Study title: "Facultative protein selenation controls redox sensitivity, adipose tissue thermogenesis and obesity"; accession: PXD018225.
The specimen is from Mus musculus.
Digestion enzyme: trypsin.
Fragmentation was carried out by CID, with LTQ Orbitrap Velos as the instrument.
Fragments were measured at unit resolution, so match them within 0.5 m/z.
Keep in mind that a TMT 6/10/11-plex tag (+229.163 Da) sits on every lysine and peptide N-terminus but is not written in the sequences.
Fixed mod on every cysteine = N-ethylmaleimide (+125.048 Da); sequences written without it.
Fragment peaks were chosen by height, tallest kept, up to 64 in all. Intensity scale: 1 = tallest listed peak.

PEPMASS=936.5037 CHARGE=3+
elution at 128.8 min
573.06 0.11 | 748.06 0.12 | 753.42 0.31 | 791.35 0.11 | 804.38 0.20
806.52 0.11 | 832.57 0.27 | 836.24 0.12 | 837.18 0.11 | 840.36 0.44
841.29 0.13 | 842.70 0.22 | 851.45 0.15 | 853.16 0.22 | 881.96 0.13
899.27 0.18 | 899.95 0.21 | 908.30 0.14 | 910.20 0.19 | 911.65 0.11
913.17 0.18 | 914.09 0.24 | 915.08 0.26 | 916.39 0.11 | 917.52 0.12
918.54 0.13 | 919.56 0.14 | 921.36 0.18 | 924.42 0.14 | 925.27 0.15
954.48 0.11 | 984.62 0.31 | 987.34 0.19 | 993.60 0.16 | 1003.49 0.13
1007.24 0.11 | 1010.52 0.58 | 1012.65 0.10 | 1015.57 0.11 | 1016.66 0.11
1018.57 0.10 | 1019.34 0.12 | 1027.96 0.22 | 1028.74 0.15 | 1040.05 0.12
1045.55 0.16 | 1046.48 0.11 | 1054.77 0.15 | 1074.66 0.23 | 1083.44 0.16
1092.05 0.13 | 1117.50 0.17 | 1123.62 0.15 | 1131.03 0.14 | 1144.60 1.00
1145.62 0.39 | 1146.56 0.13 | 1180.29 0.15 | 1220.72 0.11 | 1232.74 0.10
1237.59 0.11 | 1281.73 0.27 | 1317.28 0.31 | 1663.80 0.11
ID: ELGAFGLQVPSELGGLGLSNTQ(+0.98)YAR (0.45) or ELGAFGLQVPSELGGLGLSN(+0.98)TQYAR (0.40)
Protein: Very long-chain specific acyl-CoA dehydrogenase, mitochondrial (Acadvl, P50544)
Protein positions: 139-163
Observed mass: 2806.489 Da
Assignments (first sequence):
573.06 0.11 <unknown> | 748.06 0.12 <unknown> | 753.42 0.31 <y6> | 791.35 0.11 <unknown> | 804.38 0.20 <b6>
806.52 0.11 <unknown> | 832.57 0.27 <y16++> | 836.24 0.12 <unknown> | 837.18 0.11 <unknown> | 840.36 0.44 <y7>
841.29 0.13 <y7 M+1> | 842.70 0.22 <unknown> | 851.45 0.15 <unknown> | 853.16 0.22 <unknown> | 881.96 0.13 <y17++>
899.27 0.18 <unknown> | 899.95 0.21 <b16++> | 908.30 0.14 <unknown> | 910.20 0.19 <unknown> | 911.65 0.11 <unknown>
913.17 0.18 <unknown> | 914.09 0.24 <unknown> | 915.08 0.26 <unknown> | 916.39 0.11 <unknown> | 917.52 0.12 <b7>
918.54 0.13 <unknown> | 919.56 0.14 <unknown> | 921.36 0.18 <unknown> | 924.42 0.14 <unknown> | 925.27 0.15 <unknown>
954.48 0.11 <unknown> | 984.62 0.31 <b18++> | 987.34 0.19 <unknown> | 993.60 0.16 <unknown> | 1003.49 0.13 <unknown>
1007.24 0.11 <unknown> | 1010.52 0.58 <y9> | 1012.65 0.10 <unknown> | 1015.57 0.11 <unknown> | 1016.66 0.11 <unknown>
1018.57 0.10 <unknown> | 1019.34 0.12 <unknown> | 1027.96 0.22 <b19++> | 1028.74 0.15 <unknown> | 1040.05 0.12 <unknown>
1045.55 0.16 <b8> | 1046.48 0.11 <b8 M+1> | 1054.77 0.15 <unknown> | 1074.66 0.23 <unknown> | 1083.44 0.16 <unknown>
1092.05 0.13 <unknown> | 1117.50 0.17 <unknown> | 1123.62 0.15 <y10> | 1131.03 0.14 <unknown> | 1144.60 1.00 <b9>
1145.62 0.39 <b9 M+1> | 1146.56 0.13 <unknown> | 1180.29 0.15 <unknown> | 1220.72 0.11 <unknown> | 1232.74 0.10 <unknown>
1237.59 0.11 <y12> | 1281.73 0.27 <b23++> | 1317.28 0.31 <b24++> | 1663.80 0.11 <y16>